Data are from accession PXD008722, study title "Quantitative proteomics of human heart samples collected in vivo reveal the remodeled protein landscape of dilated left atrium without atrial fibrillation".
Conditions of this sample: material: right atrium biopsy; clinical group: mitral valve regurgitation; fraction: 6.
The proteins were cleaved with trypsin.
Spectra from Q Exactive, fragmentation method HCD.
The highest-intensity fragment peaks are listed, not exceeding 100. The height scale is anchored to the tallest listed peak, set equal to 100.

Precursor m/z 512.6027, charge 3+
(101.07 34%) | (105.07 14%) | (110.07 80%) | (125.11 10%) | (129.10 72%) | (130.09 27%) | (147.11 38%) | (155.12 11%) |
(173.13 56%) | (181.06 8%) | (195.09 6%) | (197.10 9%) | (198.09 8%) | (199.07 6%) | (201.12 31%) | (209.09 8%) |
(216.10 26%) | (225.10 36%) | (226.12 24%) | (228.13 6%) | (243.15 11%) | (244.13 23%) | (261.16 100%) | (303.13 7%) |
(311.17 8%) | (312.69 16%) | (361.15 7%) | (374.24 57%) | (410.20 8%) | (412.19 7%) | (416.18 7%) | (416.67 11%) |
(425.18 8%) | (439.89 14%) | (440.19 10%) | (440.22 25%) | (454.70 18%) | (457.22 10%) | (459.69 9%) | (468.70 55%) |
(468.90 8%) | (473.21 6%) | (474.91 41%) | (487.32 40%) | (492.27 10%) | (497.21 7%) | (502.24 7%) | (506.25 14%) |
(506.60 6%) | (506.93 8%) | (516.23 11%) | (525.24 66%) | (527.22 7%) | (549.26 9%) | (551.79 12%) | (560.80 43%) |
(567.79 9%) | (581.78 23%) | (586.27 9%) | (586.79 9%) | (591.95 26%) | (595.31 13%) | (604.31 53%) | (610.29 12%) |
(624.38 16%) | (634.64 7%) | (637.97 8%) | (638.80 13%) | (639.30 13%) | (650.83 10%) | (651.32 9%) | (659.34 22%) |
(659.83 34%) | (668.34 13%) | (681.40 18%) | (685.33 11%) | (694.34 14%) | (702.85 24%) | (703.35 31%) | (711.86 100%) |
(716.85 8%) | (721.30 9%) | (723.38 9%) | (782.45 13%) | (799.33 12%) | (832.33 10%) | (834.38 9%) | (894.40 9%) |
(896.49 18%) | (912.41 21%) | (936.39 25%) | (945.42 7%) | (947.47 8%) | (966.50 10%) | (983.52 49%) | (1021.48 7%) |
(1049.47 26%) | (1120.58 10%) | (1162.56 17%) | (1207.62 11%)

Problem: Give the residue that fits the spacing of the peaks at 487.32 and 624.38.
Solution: Observed 137.06, residue mass 137.06, matched to histidine (H).

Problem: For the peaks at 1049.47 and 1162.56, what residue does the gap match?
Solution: It works out to 113.09, which fits leucine or isoleucine (L/I) (residue mass 113.08).

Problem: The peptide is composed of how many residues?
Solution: It has 14 residues.

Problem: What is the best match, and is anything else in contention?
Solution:
1) LSQSHSNTGHIINK 0.99

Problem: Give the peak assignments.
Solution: 101.07 imm(Q), 110.07 imm(H), 129.10 y(1)-H2O+, 130.09 y(1)-NH3+, 147.11 y(1)+, 173.13 a(2)+, 195.09 GH internal, 197.10 SH-CO internal, 198.09 SQ-H2O internal, 201.12 b(2)+, 216.10 SQ internal, 225.10 SH internal, 228.13 IN internal, 243.15 y(2)-H2O+, 244.13 y(2)-NH3+, 261.16 y(2)+, 303.13 SQS internal, 311.17 b(3)-H2O+, 312.69 y(5)++, 374.24 y(3)+, 440.19 SQSH internal, 474.91 y(13)+++, 487.32 y(4)+, 492.27 y(9)++, 506.60 p-H2O+++, 506.93 p-NH3+++, 516.23 b(10)-H2O++, 525.24 b(10)++, 551.79 y(10)-H2O++, 560.80 y(10)++, 581.78 b(11)++, 595.31 y(11)-H2O++, 604.31 y(11)++, 624.38 y(5)+, 659.34 y(12)-H2O++, 659.83 y(12)-NH3++, 668.34 y(12)++, 681.40 y(6)+, 702.85 y(13)-H2O++, 703.35 y(13)-NH3++, 711.86 y(13)++, 782.45 y(7)+, 894.40 b(9)-H2O+, 896.49 y(8)+, 912.41 b(9)+, 966.50 y(9)-NH3+, 983.52 y(9)+, 1021.48 a(10)+, 1049.47 b(10)+, 1120.58 y(10)+, 1162.56 b(11)+, 1207.62 y(11)+